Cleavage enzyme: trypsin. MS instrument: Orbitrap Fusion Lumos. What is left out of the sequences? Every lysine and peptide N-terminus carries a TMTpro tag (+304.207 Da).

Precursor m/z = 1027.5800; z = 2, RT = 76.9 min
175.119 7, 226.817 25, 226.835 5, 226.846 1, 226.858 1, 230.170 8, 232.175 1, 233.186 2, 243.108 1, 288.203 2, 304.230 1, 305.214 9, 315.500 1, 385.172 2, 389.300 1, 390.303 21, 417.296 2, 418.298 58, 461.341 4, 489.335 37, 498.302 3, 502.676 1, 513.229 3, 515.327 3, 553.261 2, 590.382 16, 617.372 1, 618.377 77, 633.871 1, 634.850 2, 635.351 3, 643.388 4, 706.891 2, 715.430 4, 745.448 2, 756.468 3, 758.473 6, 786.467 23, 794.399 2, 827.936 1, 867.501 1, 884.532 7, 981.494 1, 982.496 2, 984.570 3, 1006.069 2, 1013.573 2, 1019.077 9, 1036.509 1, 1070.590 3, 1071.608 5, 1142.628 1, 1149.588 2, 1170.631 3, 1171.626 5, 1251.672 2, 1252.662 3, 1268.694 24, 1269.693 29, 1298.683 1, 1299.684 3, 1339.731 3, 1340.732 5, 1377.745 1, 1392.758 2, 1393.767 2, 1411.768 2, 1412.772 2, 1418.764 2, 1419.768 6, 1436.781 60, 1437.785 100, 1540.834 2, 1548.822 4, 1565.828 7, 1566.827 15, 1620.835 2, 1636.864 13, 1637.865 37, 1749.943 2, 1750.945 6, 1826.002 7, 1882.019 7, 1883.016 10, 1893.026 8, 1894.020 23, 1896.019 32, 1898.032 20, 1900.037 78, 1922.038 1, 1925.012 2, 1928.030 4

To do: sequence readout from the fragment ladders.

At charge 2+, a precursor m/z of 1027.5800 gives a neutral mass of 2053.145 Da.

y series from the C-terminal end, starting value H2O + H+ (19.018):
y1 175.119: +156.101 = R
y2 288.203: +113.084 = L/I
y4 515.327: +227.124 = a gap that may be A + R, or L/I + N, or Q + V (this step gives no order)
y5 643.388: +128.061 = Q
y6 756.468: +113.080 = L/I
y7 884.532: +128.064 = Q
y8 1013.573: +129.041 = E
y9 1070.590: +57.017 = G
y11 1268.694: +198.104 = a gap that may be P + T (this step gives no order)
y12 1339.731: +71.037 = A
y13 1436.781: +97.050 = P
y14 1565.828: +129.047 = E
y15 1636.864: +71.036 = A
From the end of the y ladder to the whole peptide (MH+): 417.29 = L/I with the terminal +304.21

b-ion series, N-terminus onward, starting at 1.007 (a proton):
b1 418.298: +417.291 = L/I with the terminal +304.21
b2 489.335: +71.037 = A
b3 618.377: +129.042 = E
b4 715.430: +97.053 = P
b5 786.467: +71.037 = A
b7 984.570: +198.103 = a gap that may be P + T (this step gives no order)
b? 1170.631: +186.061 = a gap that may be W, or A + D, or E + G (this step gives no order)
b? 1298.683: +128.052 = Q
b? 1411.768: +113.085 = L/I

From these steps alone: LAEPA(198.103 Da)GEQLQ(227.124 Da)LR. L is written for L/I.

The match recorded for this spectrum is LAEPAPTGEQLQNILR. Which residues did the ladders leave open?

PT accounts for the 198.103 gap (calc. 198.100).
NI accounts for the 227.124 gap (calc. 227.127).
Peptide mass: 2053.149 Da (calculated).

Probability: 99%
Ions assigned:
175.119  y1
243.108  int. QN
288.203  y2
305.214  tag ion
385.172  int. PTGE
390.303  a1
418.298  b1
461.341  a2
489.335  b2
498.302  y4-NH3
513.229  int. PTGEQ
515.327  y4
553.261  int. PAPTGE
590.382  a3
618.377  b3
634.850  y11²⁺
643.388  y5
715.430  b4
756.468  y6
758.473  a5
786.467  b5
867.501  y7-NH3
884.532  y7
984.570  b7
1013.573  y8
1070.590  y9
1142.628  a9
1170.631  b9
1251.672  y11-NH3
1268.694  y11
1269.693  y11 iso1
1298.683  b10
1339.731  y12
1340.732  y12 iso1
1393.767  b11-H2O
1411.768  b11
1412.772  b11 iso1
1418.764  y13-H2O
1419.768  y13-NH3
1436.781  y13
1437.785  y13 iso1
1565.828  y14
1636.864  y15
1749.943  b14-NH3